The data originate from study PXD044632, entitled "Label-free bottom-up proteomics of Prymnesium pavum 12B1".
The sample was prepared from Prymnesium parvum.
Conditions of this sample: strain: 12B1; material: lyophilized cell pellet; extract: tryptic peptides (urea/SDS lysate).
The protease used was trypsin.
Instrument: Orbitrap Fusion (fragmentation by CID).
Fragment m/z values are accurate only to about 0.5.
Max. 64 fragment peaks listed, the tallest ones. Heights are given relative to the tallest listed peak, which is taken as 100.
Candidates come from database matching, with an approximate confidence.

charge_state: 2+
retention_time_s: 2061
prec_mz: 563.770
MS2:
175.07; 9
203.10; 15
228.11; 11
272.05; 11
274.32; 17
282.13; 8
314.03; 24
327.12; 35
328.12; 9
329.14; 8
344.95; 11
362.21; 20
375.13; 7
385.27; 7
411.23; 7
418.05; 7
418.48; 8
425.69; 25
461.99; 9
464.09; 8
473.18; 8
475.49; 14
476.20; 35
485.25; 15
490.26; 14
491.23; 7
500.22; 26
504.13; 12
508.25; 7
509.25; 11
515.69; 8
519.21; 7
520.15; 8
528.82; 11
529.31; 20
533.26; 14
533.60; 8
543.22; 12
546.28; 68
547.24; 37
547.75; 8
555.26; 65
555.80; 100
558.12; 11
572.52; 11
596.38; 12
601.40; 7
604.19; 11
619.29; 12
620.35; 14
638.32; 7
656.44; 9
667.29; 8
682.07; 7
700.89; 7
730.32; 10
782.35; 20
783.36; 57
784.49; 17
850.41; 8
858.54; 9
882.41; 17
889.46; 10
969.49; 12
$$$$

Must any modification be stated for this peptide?
No modifications to list.

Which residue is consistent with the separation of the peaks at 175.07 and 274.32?
Here the gap is 99.25, a match for valine (V) with its residue mass of 99.07.

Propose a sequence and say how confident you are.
{"ASSVYEESVR": "99%"}

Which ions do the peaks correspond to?
327.12 b4-H2O, 782.35 y6, 274.32 y2, 490.26 y4, 619.29 y5 or b6-H2O, 344.95 b4, 228.11 b3-H2O, 175.07 y1, 473.18 y4-NH3, 601.40 y5-H2O, 519.21 y9-H2O++, 508.25 b5